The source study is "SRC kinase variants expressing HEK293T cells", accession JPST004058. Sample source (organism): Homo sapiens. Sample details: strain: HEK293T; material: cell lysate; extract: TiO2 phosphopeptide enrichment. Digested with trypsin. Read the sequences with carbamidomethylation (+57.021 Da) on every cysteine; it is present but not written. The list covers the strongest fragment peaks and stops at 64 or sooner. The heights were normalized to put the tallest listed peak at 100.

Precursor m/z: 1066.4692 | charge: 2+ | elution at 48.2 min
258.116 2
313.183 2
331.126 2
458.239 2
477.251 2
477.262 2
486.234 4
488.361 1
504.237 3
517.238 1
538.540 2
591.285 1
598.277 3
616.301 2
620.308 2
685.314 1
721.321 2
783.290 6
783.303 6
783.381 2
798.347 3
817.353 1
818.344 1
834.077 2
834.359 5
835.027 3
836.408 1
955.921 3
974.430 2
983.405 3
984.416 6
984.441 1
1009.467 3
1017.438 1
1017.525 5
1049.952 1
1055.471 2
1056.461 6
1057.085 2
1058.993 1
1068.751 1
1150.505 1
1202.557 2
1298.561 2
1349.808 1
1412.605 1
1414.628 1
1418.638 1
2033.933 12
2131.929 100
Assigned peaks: 783.290 y6; 983.405 y8; 1298.561 y11; 1412.605 y12; 834.359 b8; 598.277 y5-H2O; 685.314 y6-H3PO4; 486.234 b5-H2O
Best match: EGFGLSENPFASLS[Phospho]PDEQK (0.90)
Modified residues: phosphorylation on S14 | Calculated monoisotopic mass: 2130.9147 Da | Error: +4.3 ppm | Cleavages seen: 4 of 18 | Protein match: Nucleoporin NUP42 (NUP42, O15504) | Species: Homo sapiens | Neutral mass: 2130.924 Da